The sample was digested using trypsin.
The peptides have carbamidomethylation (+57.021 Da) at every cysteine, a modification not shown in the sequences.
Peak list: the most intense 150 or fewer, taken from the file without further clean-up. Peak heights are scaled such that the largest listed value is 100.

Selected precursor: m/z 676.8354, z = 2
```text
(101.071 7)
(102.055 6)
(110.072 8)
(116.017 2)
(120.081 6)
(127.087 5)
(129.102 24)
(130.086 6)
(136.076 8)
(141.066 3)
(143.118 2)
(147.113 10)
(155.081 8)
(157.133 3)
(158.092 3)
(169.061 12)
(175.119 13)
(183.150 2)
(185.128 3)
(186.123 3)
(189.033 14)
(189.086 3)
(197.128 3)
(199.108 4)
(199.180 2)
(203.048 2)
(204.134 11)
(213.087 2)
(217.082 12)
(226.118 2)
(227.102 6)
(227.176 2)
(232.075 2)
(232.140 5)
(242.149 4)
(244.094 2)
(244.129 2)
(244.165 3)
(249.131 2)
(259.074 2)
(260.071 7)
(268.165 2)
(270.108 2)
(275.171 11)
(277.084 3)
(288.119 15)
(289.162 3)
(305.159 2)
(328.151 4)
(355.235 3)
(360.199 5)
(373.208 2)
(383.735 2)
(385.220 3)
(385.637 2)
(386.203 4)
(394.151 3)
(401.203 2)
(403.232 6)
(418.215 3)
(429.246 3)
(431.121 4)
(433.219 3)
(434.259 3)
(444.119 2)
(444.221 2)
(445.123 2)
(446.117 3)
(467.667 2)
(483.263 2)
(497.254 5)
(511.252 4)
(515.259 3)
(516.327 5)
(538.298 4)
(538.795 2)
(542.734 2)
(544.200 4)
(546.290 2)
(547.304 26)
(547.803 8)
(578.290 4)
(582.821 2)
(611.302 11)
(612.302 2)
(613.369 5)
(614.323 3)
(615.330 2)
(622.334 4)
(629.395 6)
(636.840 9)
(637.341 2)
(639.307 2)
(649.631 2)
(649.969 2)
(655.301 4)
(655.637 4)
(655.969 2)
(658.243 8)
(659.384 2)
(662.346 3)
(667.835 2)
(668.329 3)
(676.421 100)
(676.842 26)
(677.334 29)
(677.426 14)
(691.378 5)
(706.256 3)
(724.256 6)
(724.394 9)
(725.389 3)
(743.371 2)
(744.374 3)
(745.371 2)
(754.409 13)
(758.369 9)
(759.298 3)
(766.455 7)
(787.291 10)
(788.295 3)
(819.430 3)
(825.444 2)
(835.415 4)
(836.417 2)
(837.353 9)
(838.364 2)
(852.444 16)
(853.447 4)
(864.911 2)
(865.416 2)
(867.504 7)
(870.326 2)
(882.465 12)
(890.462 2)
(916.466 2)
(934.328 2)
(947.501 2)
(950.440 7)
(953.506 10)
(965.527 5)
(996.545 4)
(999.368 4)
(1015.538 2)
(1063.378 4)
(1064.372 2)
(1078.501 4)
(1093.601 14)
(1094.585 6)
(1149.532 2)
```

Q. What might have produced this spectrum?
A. (fo)-CAPETHLIQAGK
Match probability: 90%

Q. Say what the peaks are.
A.
* 101.071 = immonium Q
* 102.055 = immonium E
* 110.072 = immonium H
* 129.102 = y1-H2O
* 130.086 = y1-NH3
* 147.113 = y1
* 186.123 = y2-H2O
* 189.033 = b1
* 204.134 = y2
* 232.075 = a2
* 260.071 = b2
* 275.171 = y3
* 328.151 = internal-PET
* 355.235 = internal-LIQ
* 383.735 = y7++
* 385.220 = y4-H2O
* 386.203 = y4-NH3
* 403.232 = y4
* 434.259 = y8++
* 538.298 = y10-H2O++
* 538.795 = y10-H2O++ M+1
* 547.304 = y10++
* 547.803 = y10++ M+1
* 578.290 = internal-PETHL
* 582.821 = y11++
* 629.395 = y6
* 667.835 = parent-H2O++
* 668.329 = parent-NH3++
* 691.378 = internal-PETHLI
* 706.256 = b6-H2O
* 766.455 = y7
* 837.353 = b7
* 838.364 = b7 M+1
* 867.504 = y8
* 950.440 = b8
* 996.545 = y9
* 1078.501 = b9
* 1093.601 = y10
* 1149.532 = b10

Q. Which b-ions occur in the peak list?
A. b1, b2, b7, b8, b9 and b10.